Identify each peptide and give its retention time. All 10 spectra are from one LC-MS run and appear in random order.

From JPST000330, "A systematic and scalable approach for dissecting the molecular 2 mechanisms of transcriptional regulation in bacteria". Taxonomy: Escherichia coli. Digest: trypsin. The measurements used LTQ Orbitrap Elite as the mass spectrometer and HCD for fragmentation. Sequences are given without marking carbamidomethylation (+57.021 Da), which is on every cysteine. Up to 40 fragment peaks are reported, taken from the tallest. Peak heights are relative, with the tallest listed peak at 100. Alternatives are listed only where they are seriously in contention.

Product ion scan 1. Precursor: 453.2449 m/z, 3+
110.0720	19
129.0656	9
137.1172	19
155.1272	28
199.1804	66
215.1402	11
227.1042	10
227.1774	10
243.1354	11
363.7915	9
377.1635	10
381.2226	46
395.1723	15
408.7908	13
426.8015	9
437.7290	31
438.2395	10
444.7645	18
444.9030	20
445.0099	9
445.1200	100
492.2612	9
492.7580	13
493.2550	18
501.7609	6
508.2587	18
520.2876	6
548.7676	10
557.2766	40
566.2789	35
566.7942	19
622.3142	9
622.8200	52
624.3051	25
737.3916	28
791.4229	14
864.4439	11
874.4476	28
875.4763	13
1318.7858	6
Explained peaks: 110.0720: imm H, 137.1172: y1-H2O+, 155.1272: y1+, 199.1804: a2+, 215.1402: int. IE-CO, 227.1042: int. EP, 227.1774: b2+, 243.1354: int. IE, 381.2226: y3+, 437.7290: y7++, 492.7580: y8-H2O++, 493.2550: int. QHIN, 501.7609: y8++, 557.2766: y9-H2O++, 566.2789: y9++, 622.8200: y10++, 624.3051: y5+, 737.3916: y6+, 874.4476: y7+
Suggested sequence: IIEQHINEPEK[+8.0142], 0.99
Elution time: 21.4 minutes

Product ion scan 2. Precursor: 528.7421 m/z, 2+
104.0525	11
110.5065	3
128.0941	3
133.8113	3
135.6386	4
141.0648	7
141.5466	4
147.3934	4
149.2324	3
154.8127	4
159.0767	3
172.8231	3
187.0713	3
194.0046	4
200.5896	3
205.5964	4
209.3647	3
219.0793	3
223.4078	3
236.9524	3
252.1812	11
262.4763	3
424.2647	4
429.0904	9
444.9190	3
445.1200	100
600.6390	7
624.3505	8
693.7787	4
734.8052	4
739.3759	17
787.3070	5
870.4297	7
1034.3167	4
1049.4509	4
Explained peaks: 104.0525: imm M, 159.0767: a2+, 187.0713: b2+, 252.1812: y2+, 424.2647: y4+, 624.3505: y6+, 739.3759: y7+, 787.3070: b8-H2O+, 870.4297: y8+
Suggested sequence: ADMDAETAPK[+8.0142], 0.99
Elution time: 15.3 minutes

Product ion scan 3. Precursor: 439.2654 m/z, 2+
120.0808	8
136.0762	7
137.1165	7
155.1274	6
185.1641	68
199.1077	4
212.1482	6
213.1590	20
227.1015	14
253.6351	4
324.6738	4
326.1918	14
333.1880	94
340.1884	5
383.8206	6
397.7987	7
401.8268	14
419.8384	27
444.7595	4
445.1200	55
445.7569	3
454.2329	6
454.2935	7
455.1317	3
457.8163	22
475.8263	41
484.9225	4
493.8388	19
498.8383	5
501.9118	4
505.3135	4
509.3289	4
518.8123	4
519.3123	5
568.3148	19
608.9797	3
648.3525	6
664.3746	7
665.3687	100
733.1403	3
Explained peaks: 137.1165: y1-H2O+, 155.1274: y1+, 185.1641: a2+, 199.1077: int. PE-CO, 212.1482: y2+, 213.1590: b2+, 227.1015: int. PE, 324.6738: y6-NH3++, 326.1918: y3+, 333.1880: y6++, 340.1884: int. LPE, 568.3148: y5+, 665.3687: y6+
Suggested sequence: VLPELNGK[+8.0142], 0.99
Elution time: 27.7 minutes

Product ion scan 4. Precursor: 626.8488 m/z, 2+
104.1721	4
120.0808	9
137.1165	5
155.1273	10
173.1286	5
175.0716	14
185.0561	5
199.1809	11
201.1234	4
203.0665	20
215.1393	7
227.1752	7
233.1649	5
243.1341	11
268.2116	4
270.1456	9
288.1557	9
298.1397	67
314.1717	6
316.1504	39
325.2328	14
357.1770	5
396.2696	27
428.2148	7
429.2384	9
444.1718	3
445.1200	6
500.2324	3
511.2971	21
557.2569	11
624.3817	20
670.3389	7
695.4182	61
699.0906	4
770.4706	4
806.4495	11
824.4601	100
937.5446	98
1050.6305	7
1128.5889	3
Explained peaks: 137.1165: y1-H2O+, 155.1273: y1+, 173.1286: int. SI-CO, 175.0716: a2+, 185.0561: b2-H2O+, 199.1809: int. IL-CO, 201.1234: int. SI, 203.0665: b2+, 215.1393: int. LE-CO, 227.1752: int. IL, 243.1341: int. LE, 268.2116: y2+, 288.1557: a3+, 298.1397: b3-H2O+, 314.1717: int. LEA, 316.1504: b3+, 325.2328: y3+, 357.1770: int. IDAG, 396.2696: y4+, 429.2384: b4+, 511.2971: y5+, 624.3817: y6+, 695.4182: y7+, 806.4495: y8-H2O+, 824.4601: y8+, 937.5446: y9+, 1050.6305: y10+
Suggested sequence: DSILEAIDAGIK[+8.0142], 0.99
Elution time: 5.4 minutes

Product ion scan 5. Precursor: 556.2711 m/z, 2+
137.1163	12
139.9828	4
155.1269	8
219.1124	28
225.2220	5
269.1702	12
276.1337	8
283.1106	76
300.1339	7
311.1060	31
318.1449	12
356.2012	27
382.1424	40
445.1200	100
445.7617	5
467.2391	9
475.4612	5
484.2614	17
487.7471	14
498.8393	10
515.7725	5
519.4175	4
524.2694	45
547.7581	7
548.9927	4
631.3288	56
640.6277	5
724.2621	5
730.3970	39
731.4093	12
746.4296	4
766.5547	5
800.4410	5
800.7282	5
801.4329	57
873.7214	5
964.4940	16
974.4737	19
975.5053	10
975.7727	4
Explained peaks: 137.1163: y1-H2O+, 155.1269: y1+, 269.1702: y3+, 276.1337: int. FQ, 283.1106: a2+, 311.1060: b2+, 318.1449: b3-CH4SO+, 356.2012: y4+, 382.1424: b3+, 467.2391: y5-NH3+, 484.2614: y5+, 524.2694: prec-CH4SO++, 547.7581: prec-NH3++, 631.3288: y6+, 730.3970: y7+, 801.4329: y8+, 964.4940: y9+
Suggested sequence: M[+15.9949]YAVFQSGGK[+8.0142], 0.99
Elution time: 28.6 minutes

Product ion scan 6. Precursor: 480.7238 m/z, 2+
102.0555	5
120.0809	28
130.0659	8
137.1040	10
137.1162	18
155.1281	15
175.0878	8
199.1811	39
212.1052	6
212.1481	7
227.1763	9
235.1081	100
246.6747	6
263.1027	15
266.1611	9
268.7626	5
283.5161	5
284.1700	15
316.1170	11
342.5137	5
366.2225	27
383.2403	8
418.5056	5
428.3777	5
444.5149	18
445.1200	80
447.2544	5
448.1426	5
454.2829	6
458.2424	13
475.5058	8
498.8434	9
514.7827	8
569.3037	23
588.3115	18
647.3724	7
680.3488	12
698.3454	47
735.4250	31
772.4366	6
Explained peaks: 102.0555: imm E, 120.0809: imm F, 137.1162: y1-H2O+, 155.1281: y1+, 235.1081: a2+, 263.1027: b2+, 266.1611: y2-H2O+, 284.1700: y2+, 316.1170: int. EDA, 383.2403: y3+, 454.2829: y4+, 569.3037: y5+, 698.3454: y6+
Suggested sequence: DFEDAVEK[+8.0142], 0.99
Elution time: 27.8 minutes

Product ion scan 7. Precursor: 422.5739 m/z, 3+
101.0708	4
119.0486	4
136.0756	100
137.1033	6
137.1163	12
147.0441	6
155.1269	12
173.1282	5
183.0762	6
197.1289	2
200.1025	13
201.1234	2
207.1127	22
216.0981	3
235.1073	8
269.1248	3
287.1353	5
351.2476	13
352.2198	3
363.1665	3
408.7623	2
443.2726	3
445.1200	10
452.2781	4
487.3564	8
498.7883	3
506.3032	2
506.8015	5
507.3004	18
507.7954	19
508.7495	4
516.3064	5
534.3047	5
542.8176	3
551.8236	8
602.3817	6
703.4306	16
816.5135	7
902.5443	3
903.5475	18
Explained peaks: 101.0708: imm Q, 136.0756: imm Y, 137.1163: y1-H2O+, 155.1269: y1+, 173.1282: int. SL-CO, 197.1289: int. PV, 200.1025: int. AQ, 201.1234: int. SL, 207.1127: a2+, 216.0981: int. QS, 235.1073: b2+, 269.1248: int. AQS-H2O, 287.1353: int. AQS, 351.2476: y3+, 352.2198: y6++, 363.1665: b3+, 408.7623: y7++, 443.2726: y8-H2O++, 452.2781: y8++, 487.3564: y4+, 507.3004: y9-H2O++, 507.7954: y9-NH3++, 516.3064: y9++, 542.8176: y10-H2O++, 551.8236: y10++, 602.3817: y5+, 703.4306: y6+, 816.5135: y7+, 903.5475: y8+
Suggested sequence: YAQSLTDK[+8.0142]PVK[+8.0142], 0.99
Elution time: 20.5 minutes

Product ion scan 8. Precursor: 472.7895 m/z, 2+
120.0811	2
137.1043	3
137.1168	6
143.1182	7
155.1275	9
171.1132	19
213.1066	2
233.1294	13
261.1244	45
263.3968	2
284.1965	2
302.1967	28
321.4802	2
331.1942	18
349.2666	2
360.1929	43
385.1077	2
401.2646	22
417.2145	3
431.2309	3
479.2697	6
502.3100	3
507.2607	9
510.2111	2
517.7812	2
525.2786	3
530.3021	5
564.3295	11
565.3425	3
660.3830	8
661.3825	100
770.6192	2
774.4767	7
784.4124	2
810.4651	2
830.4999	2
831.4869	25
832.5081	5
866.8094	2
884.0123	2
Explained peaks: 120.0811: imm F, 137.1168: y1-H2O+, 143.1182: a2+, 155.1275: y1+, 171.1132: b2+, 233.1294: int. PY-CO, 261.1244: int. PY, 284.1965: b3+, 302.1967: y2+, 331.1942: y5++, 360.1929: int. PYV, 401.2646: y3+, 431.2309: int. GIPY, 507.2607: int. PYVF, 564.3295: y4+, 661.3825: y5+, 831.4869: y7+
Suggested sequence: LGIPYVFK[+8.0142], 0.99
Elution time: 5.2 minutes

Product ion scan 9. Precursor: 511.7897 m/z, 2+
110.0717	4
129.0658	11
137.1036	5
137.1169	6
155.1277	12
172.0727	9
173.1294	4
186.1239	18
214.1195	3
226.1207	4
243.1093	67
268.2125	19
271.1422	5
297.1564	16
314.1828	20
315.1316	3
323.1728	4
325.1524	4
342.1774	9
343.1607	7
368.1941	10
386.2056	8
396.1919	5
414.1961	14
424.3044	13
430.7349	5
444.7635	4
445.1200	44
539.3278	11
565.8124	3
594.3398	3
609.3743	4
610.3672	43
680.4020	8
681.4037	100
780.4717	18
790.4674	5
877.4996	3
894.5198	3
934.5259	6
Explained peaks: 129.0658: b2+, 137.1169: y1-H2O+, 155.1277: y1+, 172.0727: int. GN, 186.1239: int. NV-CO, 214.1195: int. NV, 243.1093: b3+, 268.2125: y2+, 271.1422: int. GNV, 314.1828: a4+, 315.1316: int. AADG, 325.1524: b4-NH3+, 342.1774: b4+, 343.1607: int. ADGV, 396.1919: b5-NH3+, 424.3044: y4+, 539.3278: y5+, 610.3672: y6+, 681.4037: y7+, 780.4717: y8+, 877.4996: y9-NH3+, 894.5198: y9+
Suggested sequence: AGNVAADGVIK[+8.0142], 0.99
Elution time: 24.4 minutes

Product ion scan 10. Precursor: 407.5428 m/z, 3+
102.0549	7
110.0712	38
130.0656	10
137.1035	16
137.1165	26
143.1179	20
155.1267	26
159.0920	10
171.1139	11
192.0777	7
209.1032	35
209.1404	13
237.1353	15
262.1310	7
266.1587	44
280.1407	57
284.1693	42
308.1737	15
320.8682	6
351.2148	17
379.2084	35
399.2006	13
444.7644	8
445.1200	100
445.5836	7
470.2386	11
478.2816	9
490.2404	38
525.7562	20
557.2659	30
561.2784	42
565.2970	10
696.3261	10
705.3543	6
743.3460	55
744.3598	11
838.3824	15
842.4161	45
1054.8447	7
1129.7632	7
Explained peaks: 102.0549: imm E, 110.0712: imm H, 137.1165: y1-H2O+, 143.1179: a2+, 155.1267: y1+, 159.0920: imm W, 171.1139: b2+, 209.1032: int. AH, 209.1404: int. HV-CO, 237.1353: int. HV, 266.1587: y2-H2O+, 280.1407: int. AAH, 284.1693: y2+, 308.1737: int. AHV, 351.2148: a4+, 379.2084: b4+, 399.2006: y3+, 470.2386: y4+, 478.2816: b5+, 490.2404: y8++, 525.7562: y9++, 557.2659: y5+, 561.2784: y10++, 743.3460: y6+, 842.4161: y7+
Suggested sequence: VAAHVWSADEK[+8.0142], 0.99
Elution time: 23.0 minutes